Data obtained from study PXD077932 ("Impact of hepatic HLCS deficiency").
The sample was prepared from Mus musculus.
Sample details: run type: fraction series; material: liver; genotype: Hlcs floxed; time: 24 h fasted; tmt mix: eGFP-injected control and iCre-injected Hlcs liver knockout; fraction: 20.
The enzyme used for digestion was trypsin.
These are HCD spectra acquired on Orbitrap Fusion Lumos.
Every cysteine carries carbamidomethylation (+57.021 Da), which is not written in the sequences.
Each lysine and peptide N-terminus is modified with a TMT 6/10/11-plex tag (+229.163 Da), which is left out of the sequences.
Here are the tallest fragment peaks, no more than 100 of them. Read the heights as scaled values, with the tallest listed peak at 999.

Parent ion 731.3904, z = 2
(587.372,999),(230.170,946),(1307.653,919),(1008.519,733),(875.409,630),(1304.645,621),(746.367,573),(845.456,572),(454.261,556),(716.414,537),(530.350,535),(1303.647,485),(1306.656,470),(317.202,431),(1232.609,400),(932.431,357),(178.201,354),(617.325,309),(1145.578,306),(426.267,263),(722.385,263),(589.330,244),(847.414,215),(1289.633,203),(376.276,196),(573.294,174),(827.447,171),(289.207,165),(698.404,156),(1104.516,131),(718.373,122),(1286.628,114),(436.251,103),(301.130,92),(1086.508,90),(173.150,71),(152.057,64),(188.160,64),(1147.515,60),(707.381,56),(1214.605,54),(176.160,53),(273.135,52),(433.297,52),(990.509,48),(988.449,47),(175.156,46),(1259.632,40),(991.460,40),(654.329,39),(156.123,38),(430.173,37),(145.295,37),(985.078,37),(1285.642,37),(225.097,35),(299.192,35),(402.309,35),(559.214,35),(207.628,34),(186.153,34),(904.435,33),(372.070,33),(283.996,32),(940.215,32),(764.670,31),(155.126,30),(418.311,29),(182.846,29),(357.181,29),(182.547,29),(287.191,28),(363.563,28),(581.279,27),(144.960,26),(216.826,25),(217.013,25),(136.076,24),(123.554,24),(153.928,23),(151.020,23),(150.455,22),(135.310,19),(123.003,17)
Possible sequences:
  SHYEEGPGK (prob. 99%)
PTMs: only the fixed ones; Share of listed intensity explained: 66%; Bonds covered: 8 of 8; From protein: Cytochrome c oxidase subunit 7C, mitochondrial (Cox7c, P17665); Protein's organism: Mus musculus; Order not shown by the fragments: none
Identified fragments:
376.28: y1
433.30: y2
530.35: y3
587.37: y4
716.41: y5
845.46: y6
1008.52: y7
1145.58: y8
573.29: y8++
317.20: b1
454.26: b2
617.33: b3
746.37: b4
875.41: b5
932.43: b6
1086.51: b8
698.40: y5-H2O
827.45: y6-H2O
990.51: y7-H2O
436.25: b2-H2O
289.21: a1
426.27: a2
589.33: a3
718.37: a4
847.41: a5
904.44: a6
722.39: precursor-H2O++
273.14: int HY-CO
301.13: int HY
430.17: int HYE
559.21: int HYEE
136.08: immonium Y
230.17: cleaved tag